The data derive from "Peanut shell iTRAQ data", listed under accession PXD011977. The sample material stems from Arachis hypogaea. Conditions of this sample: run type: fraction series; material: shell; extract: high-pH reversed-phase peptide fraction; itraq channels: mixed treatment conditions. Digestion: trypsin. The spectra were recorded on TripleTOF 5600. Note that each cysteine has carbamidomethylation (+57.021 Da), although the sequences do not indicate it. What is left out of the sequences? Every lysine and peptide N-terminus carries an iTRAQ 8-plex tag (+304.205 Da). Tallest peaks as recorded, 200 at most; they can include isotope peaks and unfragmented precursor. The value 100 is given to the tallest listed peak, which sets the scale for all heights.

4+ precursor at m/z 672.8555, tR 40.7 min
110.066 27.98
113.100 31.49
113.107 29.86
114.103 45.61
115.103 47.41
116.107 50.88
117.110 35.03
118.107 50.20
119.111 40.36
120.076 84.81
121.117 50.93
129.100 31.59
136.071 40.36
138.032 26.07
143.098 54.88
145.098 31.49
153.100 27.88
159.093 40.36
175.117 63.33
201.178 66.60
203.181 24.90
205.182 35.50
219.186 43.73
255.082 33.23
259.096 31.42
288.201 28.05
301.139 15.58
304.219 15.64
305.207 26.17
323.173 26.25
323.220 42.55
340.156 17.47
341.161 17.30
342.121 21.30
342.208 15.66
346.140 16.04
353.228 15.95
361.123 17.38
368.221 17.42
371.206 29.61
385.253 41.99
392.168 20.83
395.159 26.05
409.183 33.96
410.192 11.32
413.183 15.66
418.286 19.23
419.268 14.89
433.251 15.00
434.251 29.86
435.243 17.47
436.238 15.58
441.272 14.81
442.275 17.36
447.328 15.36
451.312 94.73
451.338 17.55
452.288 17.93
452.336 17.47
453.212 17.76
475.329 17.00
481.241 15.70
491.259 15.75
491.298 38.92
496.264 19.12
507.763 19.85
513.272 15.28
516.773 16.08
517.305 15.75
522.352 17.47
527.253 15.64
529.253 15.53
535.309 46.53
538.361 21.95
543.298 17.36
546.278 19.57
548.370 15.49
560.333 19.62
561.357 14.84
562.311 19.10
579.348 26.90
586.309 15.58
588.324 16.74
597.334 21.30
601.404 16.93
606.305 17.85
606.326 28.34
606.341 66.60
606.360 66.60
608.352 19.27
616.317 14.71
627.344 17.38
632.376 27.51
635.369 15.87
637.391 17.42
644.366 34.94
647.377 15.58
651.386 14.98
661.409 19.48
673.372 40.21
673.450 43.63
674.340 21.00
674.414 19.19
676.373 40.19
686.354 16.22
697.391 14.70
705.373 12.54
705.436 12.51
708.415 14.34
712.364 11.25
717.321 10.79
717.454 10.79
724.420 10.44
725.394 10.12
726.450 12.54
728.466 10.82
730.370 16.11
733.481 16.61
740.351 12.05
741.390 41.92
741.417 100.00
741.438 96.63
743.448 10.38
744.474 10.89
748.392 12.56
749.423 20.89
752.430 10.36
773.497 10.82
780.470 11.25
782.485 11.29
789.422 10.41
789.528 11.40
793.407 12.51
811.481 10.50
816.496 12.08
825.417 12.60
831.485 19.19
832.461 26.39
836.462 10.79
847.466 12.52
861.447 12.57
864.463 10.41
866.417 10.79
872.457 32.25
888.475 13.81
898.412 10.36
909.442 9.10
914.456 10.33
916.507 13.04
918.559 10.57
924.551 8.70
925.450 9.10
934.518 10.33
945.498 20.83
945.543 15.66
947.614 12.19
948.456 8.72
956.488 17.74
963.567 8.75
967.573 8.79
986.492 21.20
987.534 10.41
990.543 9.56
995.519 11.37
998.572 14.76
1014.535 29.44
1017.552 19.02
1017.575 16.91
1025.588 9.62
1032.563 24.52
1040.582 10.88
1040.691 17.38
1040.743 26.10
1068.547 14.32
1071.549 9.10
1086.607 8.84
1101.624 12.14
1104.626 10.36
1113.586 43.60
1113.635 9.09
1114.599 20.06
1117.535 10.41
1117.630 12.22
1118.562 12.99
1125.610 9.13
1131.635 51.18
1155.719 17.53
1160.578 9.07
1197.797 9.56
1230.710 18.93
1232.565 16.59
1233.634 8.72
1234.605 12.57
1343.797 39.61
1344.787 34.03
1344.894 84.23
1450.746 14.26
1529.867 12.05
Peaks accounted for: [(175.117, "y1 +R"), (288.201, "y2 +L"), (385.253, "y3 +P"), (644.366, "y5 +MQ"), (741.417, "y6 +P"), (371.206, "y6^2"), (872.457, "y7 +M"), (986.492, "y8 +N"), (1117.535, "y9 +M"), (1232.565, "y10 +D"), (434.251, "b1 +E"), (535.309, "b2 +T"), (606.341, "b3 +A"), (945.498, "b6 +PQN"), (1068.547, "y19-18^2"), (588.324, "b3-18"), (1014.535, "b7-18"), (1113.586, "b8-18"), (441.272, "internal-VIID"), (113.107, "tag reporter"), (114.103, "tag reporter"), (115.103, "tag reporter"), (116.107, "tag reporter"), (117.110, "tag reporter"), (118.107, "tag reporter"), (119.111, "tag reporter"), (121.117, "tag reporter"), (1114.599, "b8-18+i")]
Peptide call: ETAPQNSVVIIDMNMPMQPLR, probability 99%
Elemental formula: C108[13C]7H194N31[15N]O35S3
Monoisotopic mass: 2687.3752 Da
Error: +6.6 ppm
Share of listed intensity explained: 23%
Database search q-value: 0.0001
Observed mass: 2687.393 Da
Order not fixed by the main ion series: P4-N6, S7-I11, M17-Q18